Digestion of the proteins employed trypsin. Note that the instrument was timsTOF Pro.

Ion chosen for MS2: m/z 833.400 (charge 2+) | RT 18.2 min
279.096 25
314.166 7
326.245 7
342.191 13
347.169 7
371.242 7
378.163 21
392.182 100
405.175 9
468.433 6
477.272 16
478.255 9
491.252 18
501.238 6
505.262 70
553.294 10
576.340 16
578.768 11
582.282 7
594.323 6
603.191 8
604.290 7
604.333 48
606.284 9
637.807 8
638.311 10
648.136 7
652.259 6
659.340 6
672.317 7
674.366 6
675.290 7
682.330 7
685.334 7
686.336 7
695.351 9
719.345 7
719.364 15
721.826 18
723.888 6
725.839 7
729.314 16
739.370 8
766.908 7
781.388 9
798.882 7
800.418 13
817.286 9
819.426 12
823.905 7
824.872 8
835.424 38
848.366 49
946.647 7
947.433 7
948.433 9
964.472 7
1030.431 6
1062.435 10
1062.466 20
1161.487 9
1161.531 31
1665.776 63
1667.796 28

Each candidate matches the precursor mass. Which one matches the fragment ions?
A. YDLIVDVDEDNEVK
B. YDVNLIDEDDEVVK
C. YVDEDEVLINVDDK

Chosen: A (YDLIVDVDEDNEVK). Per candidate, the matched b and y ions number 11 for A, 3 for B and 1 for C.

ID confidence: 99%
Annotated peaks: y5 604.29, y7 +DE 848.37, y8 +V 947.43, y9 +D 1062.47, y10 +V 1161.53, y11++ +I 637.81, b2 +YD 279.10, b3 +L 392.18, b4 +I 505.26, b5 +V 604.33, b6 +D 719.36, b7-H2O 800.42, a4 477.27, a5 576.34, prec-NH3++ 824.87, internal LIV 326.25, y11++ isotope 638.31